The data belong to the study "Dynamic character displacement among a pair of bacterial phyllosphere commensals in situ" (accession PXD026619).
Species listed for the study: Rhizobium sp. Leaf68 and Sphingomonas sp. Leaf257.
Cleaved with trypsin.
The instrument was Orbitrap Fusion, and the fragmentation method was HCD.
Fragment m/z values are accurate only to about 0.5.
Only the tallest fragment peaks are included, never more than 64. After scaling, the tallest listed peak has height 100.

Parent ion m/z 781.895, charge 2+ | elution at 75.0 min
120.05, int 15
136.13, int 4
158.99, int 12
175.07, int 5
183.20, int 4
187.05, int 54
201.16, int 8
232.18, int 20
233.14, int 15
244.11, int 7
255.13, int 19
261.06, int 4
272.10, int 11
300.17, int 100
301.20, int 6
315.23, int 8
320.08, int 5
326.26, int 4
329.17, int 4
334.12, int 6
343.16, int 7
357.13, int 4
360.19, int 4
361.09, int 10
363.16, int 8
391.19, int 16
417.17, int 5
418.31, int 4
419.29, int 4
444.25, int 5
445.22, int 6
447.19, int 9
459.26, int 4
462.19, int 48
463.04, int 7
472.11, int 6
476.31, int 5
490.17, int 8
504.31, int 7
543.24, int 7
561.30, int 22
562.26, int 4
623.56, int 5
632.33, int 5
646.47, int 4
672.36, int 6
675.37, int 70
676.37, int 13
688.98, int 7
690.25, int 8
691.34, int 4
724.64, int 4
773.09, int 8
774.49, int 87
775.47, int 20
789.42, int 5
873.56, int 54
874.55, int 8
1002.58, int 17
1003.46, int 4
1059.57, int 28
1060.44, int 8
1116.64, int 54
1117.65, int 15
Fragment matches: 175.07: y1, 232.18: y2, 361.09: y3, 462.19: y4, 675.37: y6, 774.49: y7, 873.56: y8, 1002.58: y9, 1059.57: y10, 1116.64: y11, 632.33: y12++, 688.98: y13++, 187.05: b2, 300.17: b3, 447.19: b4, 504.31: b5, 690.25: b7, 789.42: b8, 343.16: y3-H2O, 444.25: y4-H2O, 445.22: y4-NH3, 672.36: b7-H2O, 158.99: a2, 272.10: a3, 419.29: a4, 476.31: a5, 561.30: b6 or y5, 773.09: parent-H2O++, 120.05: F immonium, 463.04: y4 isotope, 676.37: y6 isotope, 691.34: b7 isotope, 775.47: y7 isotope, 874.55: y8 isotope, 1003.46: y9 isotope, 1060.44: y10 isotope, 1117.65: y11 isotope
ID: DALFGGEVVNVTEGR [confident, 99%]
PTMs: none | Formula: C67H107N19O24 | Monoisotopic mass: 1561.7736 Da | Matched intensity: 81% | Source protein: Glucose-6-phosphate isomerase (pgi, A0A7Y7QVG8) | Observed mass: 1561.775 Da | Stretches of unproven order: D1-A2, N10-V11